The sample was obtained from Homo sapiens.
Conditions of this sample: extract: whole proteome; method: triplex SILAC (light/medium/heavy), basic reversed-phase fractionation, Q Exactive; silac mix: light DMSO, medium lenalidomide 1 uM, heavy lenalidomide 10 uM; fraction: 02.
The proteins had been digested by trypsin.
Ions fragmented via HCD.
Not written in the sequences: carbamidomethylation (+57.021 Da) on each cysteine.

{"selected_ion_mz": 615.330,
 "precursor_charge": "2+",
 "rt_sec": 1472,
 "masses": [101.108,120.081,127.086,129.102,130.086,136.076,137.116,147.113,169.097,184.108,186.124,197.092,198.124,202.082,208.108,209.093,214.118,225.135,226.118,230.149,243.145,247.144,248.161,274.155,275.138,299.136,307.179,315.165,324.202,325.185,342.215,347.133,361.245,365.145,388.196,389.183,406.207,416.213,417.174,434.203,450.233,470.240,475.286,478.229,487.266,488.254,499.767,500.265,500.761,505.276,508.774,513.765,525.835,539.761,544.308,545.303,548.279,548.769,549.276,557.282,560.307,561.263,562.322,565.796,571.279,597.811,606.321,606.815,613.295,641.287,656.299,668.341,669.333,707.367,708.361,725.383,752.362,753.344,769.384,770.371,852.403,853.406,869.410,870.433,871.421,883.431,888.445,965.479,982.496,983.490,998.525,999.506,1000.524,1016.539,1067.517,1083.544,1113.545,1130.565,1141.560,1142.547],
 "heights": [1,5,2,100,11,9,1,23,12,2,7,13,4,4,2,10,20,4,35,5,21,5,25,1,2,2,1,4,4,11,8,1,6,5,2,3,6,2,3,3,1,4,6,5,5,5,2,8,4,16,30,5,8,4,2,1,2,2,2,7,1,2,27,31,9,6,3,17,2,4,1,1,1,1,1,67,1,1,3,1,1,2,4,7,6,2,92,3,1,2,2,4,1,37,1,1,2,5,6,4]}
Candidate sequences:
1. VNKYYSNLTK (99%)
PTMs: none
Elemental formula: C56H88N14O17
Calculated monoisotopic mass: 1228.6452 Da
Protein match: Eukaryotic elongation factor 2 kinase (EEF2K, O00418)
Position in protein: 56-65
Matched peaks: 101.108 [imm. K], 129.102 [y1-H2O], 130.086 [y1-NH3], 136.076 [imm. Y], 147.113 [y1], 186.124 [a2], 197.092 [b2-NH3], 202.082 [int SN], 214.118 [b2], 230.149 [y2-H2O], 243.145 [int NK], 248.161 [y2], 315.165 [int SNL], 324.202 [b3-H2O], 325.185 [b3-NH3], 342.215 [b3], 347.133 [int YSN-H2O], 361.245 [y3], 365.145 [int YSN], 406.207 [int NKY], 416.213 [int SNLT], 475.286 [y4], 478.229 [int YSNL], 487.266 [b4-H2O], 488.254 [b4-NH3], 499.767 [y8-H2O^2], 500.265 [y8-NH3^2], 505.276 [b4], 508.774 [y8^2], 544.308 [y5-H2O], 557.282 [y9-NH3^2], 562.322 [y5], 565.796 [y9^2], 606.321 [prec-H2O^2], 606.815 [prec-NH3^2], 668.341 [b5], 707.367 [y6-H2O], 708.361 [y6-NH3], 725.383 [y6], 869.410 [b7], 870.433 [y7-H2O], 871.421 [y7-NH3], 888.445 [y7], 965.479 [b8-NH3], 982.496 [b8], 998.525 [y8-H2O], 999.506 [y8-NH3], 1016.539 [y8], 1083.544 [b9]